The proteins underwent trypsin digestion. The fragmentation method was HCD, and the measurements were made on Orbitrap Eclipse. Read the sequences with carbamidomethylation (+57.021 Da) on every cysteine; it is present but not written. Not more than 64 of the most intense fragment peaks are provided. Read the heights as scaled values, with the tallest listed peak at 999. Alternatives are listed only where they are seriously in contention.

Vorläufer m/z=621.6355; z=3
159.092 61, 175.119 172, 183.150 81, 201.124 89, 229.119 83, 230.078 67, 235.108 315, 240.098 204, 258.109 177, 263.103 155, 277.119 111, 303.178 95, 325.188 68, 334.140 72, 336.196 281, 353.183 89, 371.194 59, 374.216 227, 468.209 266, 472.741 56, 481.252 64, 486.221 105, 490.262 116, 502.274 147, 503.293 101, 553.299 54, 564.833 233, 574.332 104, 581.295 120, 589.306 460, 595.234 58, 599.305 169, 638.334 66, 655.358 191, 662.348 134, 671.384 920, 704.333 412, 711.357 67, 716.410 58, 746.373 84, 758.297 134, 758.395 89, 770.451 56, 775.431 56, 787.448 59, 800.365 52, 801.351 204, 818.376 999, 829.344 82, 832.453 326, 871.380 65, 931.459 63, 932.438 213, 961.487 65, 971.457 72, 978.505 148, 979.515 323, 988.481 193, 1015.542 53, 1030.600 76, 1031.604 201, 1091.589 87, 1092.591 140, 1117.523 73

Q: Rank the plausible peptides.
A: {"EQIDIFEGINDSQAQR": "99%"}

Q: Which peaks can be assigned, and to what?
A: y1 = 175.119, ID-CO internal = 201.124, ID internal = 229.119, ND internal = 230.078, b2-H2O = 240.098, b2 = 258.109, FE internal = 277.119, y2 = 303.178, FEG internal = 334.140, b3-H2O = 353.183, b3 = 371.194, y3 = 374.216, b4-H2O = 468.209, b4 = 486.221, y4 = 502.274, b5-H2O = 581.295, y5 = 589.306, b5 = 599.305, y6 = 704.333, b6 = 746.373, y7-H2O = 800.365, y7-NH3 = 801.351, y7 = 818.376, y8 = 931.459, b8 = 932.438, y9-NH3 = 971.457, y9 = 988.481, y10 = 1117.523
Probable co-eluting peptide: QYLHLPPEIVPASLQR, 3+, precursor 621.02. Ions: y4 = 503.293, y5 = 574.332, b5 = 655.358, y6 = 671.384, y7 = 770.451, b8 = 978.505, b9 = 1091.589